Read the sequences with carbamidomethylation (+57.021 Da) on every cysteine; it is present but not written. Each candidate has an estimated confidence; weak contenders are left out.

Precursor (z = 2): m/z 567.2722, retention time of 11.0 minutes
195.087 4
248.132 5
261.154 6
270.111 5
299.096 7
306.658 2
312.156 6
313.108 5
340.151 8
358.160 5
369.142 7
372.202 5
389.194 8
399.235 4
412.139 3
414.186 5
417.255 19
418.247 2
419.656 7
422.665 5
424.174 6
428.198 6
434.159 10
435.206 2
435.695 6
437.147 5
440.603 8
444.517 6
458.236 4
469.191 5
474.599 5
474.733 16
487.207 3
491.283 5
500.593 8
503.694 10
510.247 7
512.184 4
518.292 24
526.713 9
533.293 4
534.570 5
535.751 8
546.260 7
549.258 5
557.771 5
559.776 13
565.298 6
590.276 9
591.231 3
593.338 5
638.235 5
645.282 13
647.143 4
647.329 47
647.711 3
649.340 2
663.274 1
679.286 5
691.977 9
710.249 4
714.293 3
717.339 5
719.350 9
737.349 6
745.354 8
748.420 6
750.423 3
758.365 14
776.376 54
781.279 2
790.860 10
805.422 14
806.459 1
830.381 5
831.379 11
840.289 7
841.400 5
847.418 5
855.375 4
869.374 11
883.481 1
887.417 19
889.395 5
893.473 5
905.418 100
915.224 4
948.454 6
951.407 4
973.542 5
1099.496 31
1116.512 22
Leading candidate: EVEEETGVNK
Probability correct: 99%
Modified residues: none
Elemental formula: C46H76N12O21
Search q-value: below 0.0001
From protein: 8-oxo-dGTP pyrophosphatase MutT, NUDIX family (SAMN05444388_105352, A0A1M5PFA8)
Position in protein: 112-121
Measured neutral mass: 1132.530 Da
Order taken from the database: E1-V2, T6-V8, N9-K10
Ion assignments:
905.418	y8+
776.376	y7+
647.329	y6+
518.292	y5+
758.365	y7-H2O+
340.151	b3-H2O+
261.154	y2+
469.191	b4-H2O+
358.160	b3+
399.235	y4-H2O+
855.375	b8-H2O+
487.207	b4+

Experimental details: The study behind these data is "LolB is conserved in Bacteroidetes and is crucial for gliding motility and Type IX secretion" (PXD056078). The sample derives from Flavobacterium johnsoniae. Outer membrane fractions of Flavobacterium johnsoniae wild type and lolA1 or lolB1 deletion strains grown in rich CYE medium were compared by label-free proteomics. The aim was to see which outer membrane proteins and lipoproteins, especially gliding and Type IX secretion components, depend on LolA1 and LolB1. Digestion was done with trypsin. Instrument: timsTOF Pro.